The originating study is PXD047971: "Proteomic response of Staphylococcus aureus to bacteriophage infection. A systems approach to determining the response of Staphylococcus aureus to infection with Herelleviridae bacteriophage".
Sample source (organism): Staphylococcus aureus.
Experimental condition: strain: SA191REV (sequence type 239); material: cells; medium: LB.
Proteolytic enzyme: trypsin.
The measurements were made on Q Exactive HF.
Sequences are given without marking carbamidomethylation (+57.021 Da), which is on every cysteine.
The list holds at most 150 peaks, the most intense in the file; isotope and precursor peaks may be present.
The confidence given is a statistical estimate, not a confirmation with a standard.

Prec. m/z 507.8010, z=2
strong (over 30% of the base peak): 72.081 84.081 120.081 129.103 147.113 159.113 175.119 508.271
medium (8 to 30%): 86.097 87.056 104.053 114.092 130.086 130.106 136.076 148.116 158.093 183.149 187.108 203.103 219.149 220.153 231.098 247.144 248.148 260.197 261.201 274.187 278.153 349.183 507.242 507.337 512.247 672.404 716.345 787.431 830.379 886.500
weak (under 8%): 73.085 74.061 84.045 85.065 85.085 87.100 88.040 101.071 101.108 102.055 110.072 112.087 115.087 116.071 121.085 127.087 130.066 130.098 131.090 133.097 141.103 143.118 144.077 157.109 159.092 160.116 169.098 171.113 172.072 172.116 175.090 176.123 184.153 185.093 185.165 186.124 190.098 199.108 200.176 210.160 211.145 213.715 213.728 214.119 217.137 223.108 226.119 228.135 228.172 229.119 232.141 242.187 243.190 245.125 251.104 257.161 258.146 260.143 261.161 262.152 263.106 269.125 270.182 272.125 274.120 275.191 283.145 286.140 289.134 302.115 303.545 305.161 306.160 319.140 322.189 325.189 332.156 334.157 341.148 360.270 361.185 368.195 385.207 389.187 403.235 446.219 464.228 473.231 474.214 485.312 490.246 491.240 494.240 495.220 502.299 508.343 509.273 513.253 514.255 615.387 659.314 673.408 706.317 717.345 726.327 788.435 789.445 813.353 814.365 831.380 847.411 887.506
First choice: KVDGIVEVR
Est. probability: 0.99
PTMs: none; Formula: C44H79N13O14; Monoisotopic mass: 1013.5869 Da; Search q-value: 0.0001; Precursor neutral mass: 1013.587 Da; Stretches of unproven order: none
Fragment ions:
84.081 → imm K-17
175.119 → y1
72.081 → imm V
86.097 → imm L/I
274.187 → y2
787.431 → y7
672.404 → y6
158.093 → y1-17
886.500 → y8
101.108 → a1
673.408 → y6 M+1
788.435 → y7 M+1
84.045 → imm E-18
85.085 → imm K-17 M+1
112.087 → imm R-17
502.299 → y4
286.140 → int DGI
102.055 → imm E
176.123 → y1 M+1
257.161 → y2-17
200.176 → a2
87.100 → imm L/I M+1
887.506 → y8 M+1
210.160 → b2-18
385.207 → int VDGI
88.040 → imm D
403.235 → y3
228.172 → b2
275.191 → y2 M+1
211.145 → b2-17
157.109 → y1-18
789.445 → y7 M+2
73.085 → imm V M+1
272.125 → int VDG
325.189 → b3-18
270.182 → int GIV
615.387 → y5